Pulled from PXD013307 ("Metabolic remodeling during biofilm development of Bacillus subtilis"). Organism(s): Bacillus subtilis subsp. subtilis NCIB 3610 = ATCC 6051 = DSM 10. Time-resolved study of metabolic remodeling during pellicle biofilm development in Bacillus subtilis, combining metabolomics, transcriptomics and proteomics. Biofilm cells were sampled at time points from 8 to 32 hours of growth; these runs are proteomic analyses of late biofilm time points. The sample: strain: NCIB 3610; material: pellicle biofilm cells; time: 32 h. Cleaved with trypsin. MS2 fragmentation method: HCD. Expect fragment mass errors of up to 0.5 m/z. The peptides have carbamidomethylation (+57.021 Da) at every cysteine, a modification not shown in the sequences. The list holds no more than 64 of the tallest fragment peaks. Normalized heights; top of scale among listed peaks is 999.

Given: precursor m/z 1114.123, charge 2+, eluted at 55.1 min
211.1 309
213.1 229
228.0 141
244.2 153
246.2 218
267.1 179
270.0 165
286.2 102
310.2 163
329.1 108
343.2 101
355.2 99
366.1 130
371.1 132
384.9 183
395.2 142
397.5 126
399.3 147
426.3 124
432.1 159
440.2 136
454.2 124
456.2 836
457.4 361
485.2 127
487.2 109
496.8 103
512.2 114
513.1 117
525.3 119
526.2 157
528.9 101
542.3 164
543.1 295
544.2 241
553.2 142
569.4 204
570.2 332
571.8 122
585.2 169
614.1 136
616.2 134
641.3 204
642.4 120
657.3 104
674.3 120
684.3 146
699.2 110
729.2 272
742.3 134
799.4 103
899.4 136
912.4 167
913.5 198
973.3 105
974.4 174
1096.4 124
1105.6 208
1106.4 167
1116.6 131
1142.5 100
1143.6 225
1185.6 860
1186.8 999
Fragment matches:
246.2	y2
329.1	b3
440.2	b4-NH3
456.2	y4
542.3	a5
553.2	b5-NH3
569.4	y5
570.2	b5
641.3	b6
684.3	y6
742.3	b7
799.4	b8
912.4	b9
Sequence: KAEQIATGLTVGSWTDLPLVK (confident)
Molecular formula: C101H167N25O31 | Theoretical neutral mass: 2226.2260 Da | Intensity explained: 23% | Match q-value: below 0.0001 | Protein match: 2,3-diketo-5-methylthiopentyl-1-phosphate enolase (mtnW, O31666) | Residues: 20-40 | Observed mass: 2226.231 Da | Order not fixed by the main ion series: K1-E3, Q4-I5, T10-T15, P18-L19, V20-K21